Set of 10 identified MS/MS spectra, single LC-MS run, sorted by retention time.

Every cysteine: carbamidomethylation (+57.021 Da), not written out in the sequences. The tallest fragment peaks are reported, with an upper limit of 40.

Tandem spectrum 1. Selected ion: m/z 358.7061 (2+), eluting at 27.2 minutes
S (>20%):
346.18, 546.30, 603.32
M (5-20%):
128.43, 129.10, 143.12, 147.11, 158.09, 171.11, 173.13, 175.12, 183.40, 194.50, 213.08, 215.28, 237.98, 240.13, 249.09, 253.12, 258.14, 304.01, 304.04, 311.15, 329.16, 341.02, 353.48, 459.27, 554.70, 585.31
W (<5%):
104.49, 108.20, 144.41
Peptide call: LGSIGNR
How sure: very strong
Theoretical neutral mass: 715.3977 Da | Stretches of unproven order: G5-N6
Peak annotations:
ion	m/z
a2	143.12
y1-NH3	158.09
b2	171.11
y1	175.12
b3-H2O	240.13
b3	258.14
y3-NH3	329.16
y3	346.18
y4	459.27
y5	546.30
y6-H2O	585.31
y6	603.32

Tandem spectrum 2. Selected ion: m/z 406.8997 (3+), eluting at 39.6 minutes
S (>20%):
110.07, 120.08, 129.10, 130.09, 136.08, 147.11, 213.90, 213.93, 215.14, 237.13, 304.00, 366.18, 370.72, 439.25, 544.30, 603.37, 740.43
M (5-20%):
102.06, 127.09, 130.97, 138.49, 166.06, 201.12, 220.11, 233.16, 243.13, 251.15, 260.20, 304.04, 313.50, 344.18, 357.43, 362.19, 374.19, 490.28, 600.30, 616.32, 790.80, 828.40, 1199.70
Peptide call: IEVHHIETIK
How sure: very strong
Theoretical neutral mass: 1217.6768 Da | Stretches of unproven order: I1-E2, E7-T8
Peak annotations:
ion	m/z
immonium E	102.06
immonium H	110.07
y1-H2O	129.10
y1-NH3	130.09
y1	147.11
a2	215.14
y4-NH3++	237.13
b2	243.13
internal-HI	251.15
y2	260.20
internal-IET	344.18
internal-EVH	366.18
y6++	370.72
y7++	439.25
y4	490.28
y9-H2O++	544.30
y5	603.37
b5	616.32
y6	740.43

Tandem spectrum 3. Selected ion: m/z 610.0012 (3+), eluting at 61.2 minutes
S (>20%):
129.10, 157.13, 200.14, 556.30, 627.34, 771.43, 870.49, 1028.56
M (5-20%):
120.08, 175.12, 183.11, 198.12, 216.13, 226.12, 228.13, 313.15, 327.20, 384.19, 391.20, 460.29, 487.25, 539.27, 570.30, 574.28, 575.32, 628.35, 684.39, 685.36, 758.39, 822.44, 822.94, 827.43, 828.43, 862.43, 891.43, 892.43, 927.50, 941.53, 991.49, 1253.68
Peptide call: ALKFDPQSAVSKPHFR
How sure: very strong
Theoretical neutral mass: 1826.9792 Da | Stretches of unproven order: A1-L2, P6-Q7, P13-F15
Peak annotations:
ion	m/z
immonium F	120.08
a2	157.13
y1	175.12
internal-PQ-CO	198.12
internal-SK	216.13
internal-PQ	226.12
internal-PQS	313.15
internal-PQSA	384.19
internal-KFD	391.20
b4	460.29
y4-NH3	539.27
y4	556.30
y10-NH3++	570.30
b5	575.32
y11++	627.34
y5	684.39
y13++	758.39
y6	771.43
y14++	822.44
y14++ iso1	822.94
y7	870.49
y8	941.53
y9	1028.56
y11	1253.68

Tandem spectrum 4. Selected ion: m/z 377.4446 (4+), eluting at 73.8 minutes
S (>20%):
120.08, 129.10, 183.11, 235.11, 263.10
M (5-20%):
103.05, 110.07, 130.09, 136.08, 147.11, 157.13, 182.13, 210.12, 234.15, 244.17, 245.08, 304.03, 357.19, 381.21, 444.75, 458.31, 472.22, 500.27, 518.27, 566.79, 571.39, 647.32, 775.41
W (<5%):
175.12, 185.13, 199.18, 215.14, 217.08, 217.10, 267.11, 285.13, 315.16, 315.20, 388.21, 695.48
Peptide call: QVFDELKEHFSK
How sure: very strong
Theoretical neutral mass: 1505.7514 Da | Stretches of unproven order: Q1-F3, D4-E5
Peak annotations:
ion	m/z
immonium H	110.07
immonium F	120.08
y1-H2O	129.10
y1-NH3	130.09
y1	147.11
b2-H2O	210.12
internal-FS-H2O	217.10
y2	234.15
internal-FS	235.11
internal-DE	245.08
internal-FD	263.10
internal-EH	267.11
internal-HF	285.13
y5-H2O++	315.16
b3-H2O	357.19
y3	381.21
y6++	388.21
y7++	444.75
b4-H2O	472.22
y4-H2O	500.27
y4	518.27
y9++	566.79
y5	647.32
y6	775.41

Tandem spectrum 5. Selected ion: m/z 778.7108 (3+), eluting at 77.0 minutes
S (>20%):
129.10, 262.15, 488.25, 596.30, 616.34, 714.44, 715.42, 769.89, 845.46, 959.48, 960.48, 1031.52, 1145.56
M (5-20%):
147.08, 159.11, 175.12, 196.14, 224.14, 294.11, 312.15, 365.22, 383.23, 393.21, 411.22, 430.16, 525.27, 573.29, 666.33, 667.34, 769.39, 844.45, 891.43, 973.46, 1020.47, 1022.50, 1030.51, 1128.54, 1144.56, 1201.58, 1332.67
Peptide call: REEITTEGGLDIESHYESIR
How sure: strong
Theoretical neutral mass: 2333.1135 Da | Stretches of unproven order: R1-E3, I4-G9, L10-D11, S14-H15, Y16-I19
Peak annotations:
ion	m/z
y1	175.12
y5	667.34
y7	891.43
y17++	960.48
b9	973.46
y8	1020.47
b11	1201.58

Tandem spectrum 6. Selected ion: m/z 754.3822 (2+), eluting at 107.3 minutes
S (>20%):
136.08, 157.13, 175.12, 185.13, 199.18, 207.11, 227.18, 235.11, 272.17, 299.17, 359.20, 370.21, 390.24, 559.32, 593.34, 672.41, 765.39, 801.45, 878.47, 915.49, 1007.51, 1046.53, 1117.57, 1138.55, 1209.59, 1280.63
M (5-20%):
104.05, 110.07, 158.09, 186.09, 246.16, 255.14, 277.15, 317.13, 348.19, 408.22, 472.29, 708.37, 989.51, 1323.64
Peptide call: ALNAMELGDYALAR
How sure: very strong
Theoretical neutral mass: 1506.7501 Da | Stretches of unproven order: A1-L2, Y10-L12
Peak annotations:
ion	m/z
immonium M	104.05
immonium Y	136.08
a2	157.13
y1-NH3	158.09
y1	175.12
b2	185.13
internal-NA	186.09
internal-YA-CO	207.11
internal-YA	235.11
y2	246.16
b3	299.17
internal-NAM	317.13
internal-YAL	348.19
b4	370.21
y5	593.34
y6	708.37
y7	765.39
y8	878.47
y9-H2O	989.51
y9	1007.51
y10	1138.55
y11	1209.59
y12	1323.64
Probably mixed in: ILYAMNELSLSPR/2 at m/z 753.90, with b2 227.18, y2 272.17, y3 359.20, b3 390.24, y4 472.29, y5 559.32, y6 672.41, y7 801.45, y8 915.49, y9 1046.53, y10 1117.57, y11 1280.63

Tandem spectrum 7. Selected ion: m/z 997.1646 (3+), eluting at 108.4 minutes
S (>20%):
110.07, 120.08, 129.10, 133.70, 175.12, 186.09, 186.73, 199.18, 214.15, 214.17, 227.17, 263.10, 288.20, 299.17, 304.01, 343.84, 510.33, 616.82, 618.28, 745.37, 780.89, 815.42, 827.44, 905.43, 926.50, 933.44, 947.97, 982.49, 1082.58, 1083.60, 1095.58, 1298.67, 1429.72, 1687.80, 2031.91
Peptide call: ILVHENEFIHAGEAMTDGVVSSHDILR
How sure: strong
Theoretical neutral mass: 2988.4764 Da | Stretches of unproven order: V3-F8, A11-E13, T16-D17, G18-V19, S21-I25
Peak annotations:
ion	m/z
immonium H	110.07
immonium F	120.08
y1	175.12
a2	199.18
b2	227.17
y2	288.20
b10++	616.82
b13++	745.37
b14++	780.89
y7	827.44
y8	926.50
y18++	947.97
b8	982.49
y10	1082.58
b9	1095.58
y12	1298.67
y13	1429.72

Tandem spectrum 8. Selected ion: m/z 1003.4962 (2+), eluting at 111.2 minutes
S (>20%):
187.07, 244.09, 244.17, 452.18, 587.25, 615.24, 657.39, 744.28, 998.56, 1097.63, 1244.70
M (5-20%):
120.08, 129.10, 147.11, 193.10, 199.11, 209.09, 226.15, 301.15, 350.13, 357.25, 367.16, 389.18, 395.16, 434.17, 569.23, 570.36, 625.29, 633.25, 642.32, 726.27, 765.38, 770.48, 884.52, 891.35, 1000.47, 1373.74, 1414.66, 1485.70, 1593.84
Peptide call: EPGEGYEFVNNISGGVIPK
How sure: very strong
Theoretical neutral mass: 2004.9793 Da | Stretches of unproven order: E1-E4, G5-Y6, G14-V16
Peak annotations:
ion	m/z
immonium F	120.08
y1-H2O	129.10
y1	147.11
internal-GE	187.07
a2	199.11
b2-H2O	209.09
y2-H2O	226.15
internal-GEG	244.09
y2	244.17
internal-SGGV	301.15
internal-EGY	350.13
y3	357.25
b4-H2O	395.16
b5-H2O	452.18
y6	570.36
b6-H2O	615.24
b6	633.25
y7	657.39
b7-H2O	744.28
y8	770.48
y9	884.52
b8-H2O	891.35
y10	998.56
y11	1097.63
y12	1244.70
y13	1373.74
y15	1593.84

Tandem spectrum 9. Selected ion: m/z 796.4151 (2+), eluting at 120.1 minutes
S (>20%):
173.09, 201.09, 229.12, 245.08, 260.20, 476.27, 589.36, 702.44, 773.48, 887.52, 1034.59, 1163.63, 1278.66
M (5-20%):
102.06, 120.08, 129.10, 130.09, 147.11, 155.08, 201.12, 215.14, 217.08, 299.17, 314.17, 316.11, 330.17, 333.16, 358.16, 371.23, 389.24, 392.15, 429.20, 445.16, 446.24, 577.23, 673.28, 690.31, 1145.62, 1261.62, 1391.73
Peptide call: AEIDEFNAIISELK
How sure: very strong
Theoretical neutral mass: 1590.8141 Da | Stretches of unproven order: A1-E2
Peak annotations:
ion	m/z
immonium E	102.06
immonium F	120.08
y1-H2O	129.10
y1-NH3	130.09
y1	147.11
a2	173.09
b2	201.09
internal-IS	201.12
internal-SE	217.08
internal-ID	229.12
internal-DE	245.08
y2	260.20
internal-NAI	299.17
b3	314.17
internal-ISE	330.17
internal-FNA	333.16
internal-EID	358.16
y3-H2O	371.23
y3	389.24
internal-DEF	392.15
b4	429.20
internal-FNAI	446.24
y4	476.27
y5	589.36
y6	702.44
y7	773.48
y8	887.52
y9	1034.59
y10-H2O	1145.62
y10	1163.63
y11-NH3	1261.62
y11	1278.66
y12	1391.73

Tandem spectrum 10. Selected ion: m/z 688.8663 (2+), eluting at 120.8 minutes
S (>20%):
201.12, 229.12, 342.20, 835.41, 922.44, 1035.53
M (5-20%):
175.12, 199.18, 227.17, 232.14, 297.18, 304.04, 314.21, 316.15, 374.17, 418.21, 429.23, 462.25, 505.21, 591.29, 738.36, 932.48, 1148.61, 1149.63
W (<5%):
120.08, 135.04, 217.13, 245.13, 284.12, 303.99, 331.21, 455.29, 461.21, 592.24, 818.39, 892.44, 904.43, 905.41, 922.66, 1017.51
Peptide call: DILLSPFEMVGR
How sure: very strong
Theoretical neutral mass: 1375.7170 Da | Stretches of unproven order: D1-I2
Peak annotations:
ion	m/z
immonium F	120.08
y1	175.12
internal-IL-CO	199.18
a2	201.12
internal-PF-CO	217.13
internal-IL	227.17
b2	229.12
y2	232.14
internal-PF	245.13
a3	314.21
y3	331.21
b3	342.20
internal-PFE	374.17
y7++	418.21
b4	455.29
internal-SPFE	461.21
y4	462.25
internal-PFEM	505.21
y5	591.29
y6	738.36
y7-NH3	818.39
y7	835.41
y8-H2O	904.43
y8-NH3	905.41
y8	922.44
y9-H2O	1017.51
y9	1035.53
y10	1148.61

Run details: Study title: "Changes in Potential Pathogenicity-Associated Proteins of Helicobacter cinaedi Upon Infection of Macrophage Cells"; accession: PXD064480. The sample comes from Helicobacter cinaedi CCUG 18818 = ATCC BAA-847. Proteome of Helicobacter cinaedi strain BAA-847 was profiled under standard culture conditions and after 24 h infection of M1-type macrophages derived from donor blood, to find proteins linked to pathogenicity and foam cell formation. Proteins were digested with trypsin. Which instrument? Q Exactive HF.